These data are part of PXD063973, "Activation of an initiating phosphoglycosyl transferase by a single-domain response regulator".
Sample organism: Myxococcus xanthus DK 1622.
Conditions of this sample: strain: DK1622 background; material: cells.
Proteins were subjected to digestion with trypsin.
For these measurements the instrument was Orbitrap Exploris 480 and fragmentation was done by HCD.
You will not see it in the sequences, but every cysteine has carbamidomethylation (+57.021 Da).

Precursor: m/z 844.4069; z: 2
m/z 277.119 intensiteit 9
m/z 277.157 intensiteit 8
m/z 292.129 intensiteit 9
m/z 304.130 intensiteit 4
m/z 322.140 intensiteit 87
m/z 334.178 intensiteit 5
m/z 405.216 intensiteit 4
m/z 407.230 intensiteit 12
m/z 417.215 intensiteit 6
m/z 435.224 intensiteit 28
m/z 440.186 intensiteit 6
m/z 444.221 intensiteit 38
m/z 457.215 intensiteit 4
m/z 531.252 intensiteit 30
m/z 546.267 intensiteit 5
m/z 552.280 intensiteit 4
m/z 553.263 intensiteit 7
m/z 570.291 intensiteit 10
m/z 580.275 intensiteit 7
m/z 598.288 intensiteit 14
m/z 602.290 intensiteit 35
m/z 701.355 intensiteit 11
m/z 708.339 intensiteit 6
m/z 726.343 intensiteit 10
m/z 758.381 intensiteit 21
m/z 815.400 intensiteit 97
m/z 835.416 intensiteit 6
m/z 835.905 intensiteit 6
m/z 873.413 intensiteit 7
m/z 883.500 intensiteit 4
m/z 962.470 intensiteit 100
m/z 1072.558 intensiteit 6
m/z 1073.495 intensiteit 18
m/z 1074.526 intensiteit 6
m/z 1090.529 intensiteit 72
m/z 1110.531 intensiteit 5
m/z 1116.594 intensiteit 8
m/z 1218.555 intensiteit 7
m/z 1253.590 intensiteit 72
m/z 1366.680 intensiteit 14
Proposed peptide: TGYLYQFGGVASPDGR
P(correct): 99%
Mods: none | Chemical formula: C76H110N20O24 | Theoretical neutral mass: 1686.8002 Da | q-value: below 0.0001 | Organism: Myxococcus xanthus | Residues whose order the peaks leave open: T1-Y3, P13-R16
What each peak is:
m/z 277.16: int(YL)
m/z 292.13: int(YQ)
m/z 304.13: b3-18
m/z 322.14: b3
m/z 334.18: int(GYL)
m/z 405.22: int(LYQ)
m/z 407.23: a4
m/z 417.22: b4-18
m/z 435.22: b4
m/z 444.22: y4
m/z 531.25: y5
m/z 552.28: int(LYQF)
m/z 570.29: a5
m/z 580.28: b5-18
m/z 598.29: b5
m/z 602.29: y6
m/z 701.36: y7
m/z 708.34: b6-18
m/z 726.34: b6
m/z 758.38: y8
m/z 815.40: y9
m/z 873.41: b7
m/z 962.47: y10
m/z 1073.50: y11-17
m/z 1090.53: y11
m/z 1253.59: y12
m/z 1366.68: y13